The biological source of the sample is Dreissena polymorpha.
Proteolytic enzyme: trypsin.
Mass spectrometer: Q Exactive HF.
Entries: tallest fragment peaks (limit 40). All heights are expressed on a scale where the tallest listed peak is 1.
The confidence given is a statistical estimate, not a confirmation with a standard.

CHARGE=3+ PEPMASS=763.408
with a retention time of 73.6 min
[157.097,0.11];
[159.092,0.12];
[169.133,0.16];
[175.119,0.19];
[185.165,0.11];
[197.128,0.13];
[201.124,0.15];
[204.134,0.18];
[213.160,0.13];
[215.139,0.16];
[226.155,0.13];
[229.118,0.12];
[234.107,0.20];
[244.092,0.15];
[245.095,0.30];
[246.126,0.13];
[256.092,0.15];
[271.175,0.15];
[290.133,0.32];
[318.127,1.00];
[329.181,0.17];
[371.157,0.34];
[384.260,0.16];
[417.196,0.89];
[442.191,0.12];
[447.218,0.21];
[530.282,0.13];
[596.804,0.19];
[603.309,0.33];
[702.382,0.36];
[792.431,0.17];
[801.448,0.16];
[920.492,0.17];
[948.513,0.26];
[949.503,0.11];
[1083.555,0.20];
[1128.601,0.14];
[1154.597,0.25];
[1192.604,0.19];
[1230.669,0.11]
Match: K(+43.01)VIISAPSADAPM(+15.99)FVVGVNEGK - 40%; anything else - 60%
Precursor neutral mass: 2287.202 Da
Ion assignments:
  204.134 y2
  271.175 b2
  371.157 PSAD internal
  384.260 b3
  442.191 PSADA internal
  447.218 y4
  596.804 y11 2+
  603.309 y6
  702.382 y7
  801.448 y8
  948.513 y9
  1128.601 y11-CH4SO
  1192.604 y11